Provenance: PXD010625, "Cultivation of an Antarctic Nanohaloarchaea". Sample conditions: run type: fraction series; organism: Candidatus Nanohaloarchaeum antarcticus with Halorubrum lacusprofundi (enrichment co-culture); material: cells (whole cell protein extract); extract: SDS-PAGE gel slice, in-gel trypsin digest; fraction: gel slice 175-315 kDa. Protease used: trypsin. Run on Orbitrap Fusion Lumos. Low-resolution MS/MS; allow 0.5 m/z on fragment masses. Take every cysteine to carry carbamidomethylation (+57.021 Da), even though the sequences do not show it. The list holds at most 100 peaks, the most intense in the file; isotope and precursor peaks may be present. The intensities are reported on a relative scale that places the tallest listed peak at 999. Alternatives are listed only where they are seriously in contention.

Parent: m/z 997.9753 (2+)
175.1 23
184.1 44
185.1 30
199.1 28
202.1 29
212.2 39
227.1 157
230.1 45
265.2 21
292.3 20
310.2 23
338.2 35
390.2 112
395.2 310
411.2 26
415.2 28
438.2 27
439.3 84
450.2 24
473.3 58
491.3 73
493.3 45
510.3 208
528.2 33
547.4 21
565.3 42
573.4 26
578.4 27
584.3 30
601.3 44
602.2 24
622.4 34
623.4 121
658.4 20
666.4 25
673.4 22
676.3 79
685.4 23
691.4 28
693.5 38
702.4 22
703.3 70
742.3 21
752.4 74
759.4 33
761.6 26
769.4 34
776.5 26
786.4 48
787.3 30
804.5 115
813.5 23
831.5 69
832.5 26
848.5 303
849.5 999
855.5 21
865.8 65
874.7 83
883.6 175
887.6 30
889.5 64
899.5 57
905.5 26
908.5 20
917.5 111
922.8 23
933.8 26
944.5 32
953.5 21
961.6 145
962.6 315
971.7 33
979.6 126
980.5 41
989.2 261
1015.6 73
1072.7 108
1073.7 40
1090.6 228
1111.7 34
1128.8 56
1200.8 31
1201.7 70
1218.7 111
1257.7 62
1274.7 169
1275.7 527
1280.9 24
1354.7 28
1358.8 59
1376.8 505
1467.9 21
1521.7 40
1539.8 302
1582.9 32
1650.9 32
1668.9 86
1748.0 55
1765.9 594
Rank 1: QTPEYTGQQLPELN(+0.98)GYR (99%)
Modified residues: deamidation on N14
Calculated mass: 1993.9381 Da
Mass error: -1.0 ppm
Explained intensity: 67%
Backbone bonds with an ion: 15 of 16
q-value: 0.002
Observed mass: 1993.936 Da
Fragment matches:
175.1	y1
202.1	a2
212.2	b2-H2O
230.1	b2
310.2	b3-NH3
338.2	y2
395.2	y3
438.2	b4-H2O
439.3	b4-NH3
493.3	y4-NH3
510.3	y4
601.3	b5-H2O
623.4	y5
702.4	b6-H2O
703.3	b6-NH3
752.4	y6
759.4	b7-H2O
831.5	y7-H2O
849.5	y7
874.7	y15-H2O²⁺
883.6	y15²⁺
905.5	b8
944.5	y8-H2O
962.6	y8
989.2	precursor-H2O²⁺
1015.6	b9-H2O
1072.7	y9-H2O
1073.7	y9-H2O+i
1090.6	y9
1201.7	y10-NH3
1218.7	y10
1257.7	y11-H2O
1275.7	y11
1354.7	b12-H2O
1376.8	y12
1521.7	y13-H2O
1539.8	y13
1650.9	y14-H2O
1668.9	y14
1748.0	y15-H2O
1765.9	y15